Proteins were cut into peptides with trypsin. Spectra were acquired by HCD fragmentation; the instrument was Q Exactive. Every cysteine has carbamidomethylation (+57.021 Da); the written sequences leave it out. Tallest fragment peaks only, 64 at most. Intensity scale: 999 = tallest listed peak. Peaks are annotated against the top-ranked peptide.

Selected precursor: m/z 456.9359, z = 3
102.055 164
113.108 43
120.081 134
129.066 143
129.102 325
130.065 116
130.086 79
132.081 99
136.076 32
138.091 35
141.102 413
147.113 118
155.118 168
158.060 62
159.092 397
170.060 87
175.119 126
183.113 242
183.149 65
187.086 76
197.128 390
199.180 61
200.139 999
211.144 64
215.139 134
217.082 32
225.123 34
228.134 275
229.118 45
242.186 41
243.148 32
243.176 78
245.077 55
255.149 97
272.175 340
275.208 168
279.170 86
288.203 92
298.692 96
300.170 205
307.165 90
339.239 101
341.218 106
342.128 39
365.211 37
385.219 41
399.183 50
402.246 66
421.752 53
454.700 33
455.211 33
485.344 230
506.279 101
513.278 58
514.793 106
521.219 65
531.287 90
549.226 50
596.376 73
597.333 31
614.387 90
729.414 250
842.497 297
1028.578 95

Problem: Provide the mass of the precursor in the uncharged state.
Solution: Taking the proton mass 1.00728 off the m/z and then multiplying by 3 gives 1367.786 Da.

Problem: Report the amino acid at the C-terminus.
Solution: K (lysine).

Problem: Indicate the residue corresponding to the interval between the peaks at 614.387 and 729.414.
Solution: Gap 115.027: aspartate (D), residue mass 115.027.

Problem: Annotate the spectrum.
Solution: y1 at 147.113 | y2 at 275.208 | y4 at 485.344 | y4++ at 243.176 | y5 at 614.387 | y6 at 729.414 | y6++ at 365.211 | y7 at 842.497 | y7++ at 421.752 | y8 at 1028.578 | y8++ at 514.793 | b2 at 228.134 | b3 at 341.218 | y1-H2O at 129.102 | y1-NH3 at 130.086 | y5-H2O at 596.376 | y5-H2O++ at 298.692 | y8-NH3++ at 506.279 | a2 at 200.139 | int PI-CO at 183.149 | int PI at 211.144 | int DE-CO at 217.082 | int LD at 229.118 | int IK at 242.186 | int DE at 245.077 | int IW-CO at 272.175 | int IW at 300.170 | int PIK at 339.239 | int DEP at 342.128 | int LDEP at 455.211 | imm. E at 102.055 | imm. W at 159.092

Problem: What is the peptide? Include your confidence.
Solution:
#1 NLIWLDEPIKK 99%

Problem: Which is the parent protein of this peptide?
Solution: LarA-like N-terminal domain-containing protein (Cst_c25250, L7VRR9, Thermoclostridium stercorarium), residues 275 to 285.

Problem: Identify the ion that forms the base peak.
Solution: m/z 200.139: a2, the first 2 residues (NL), charge 1+, minus CO.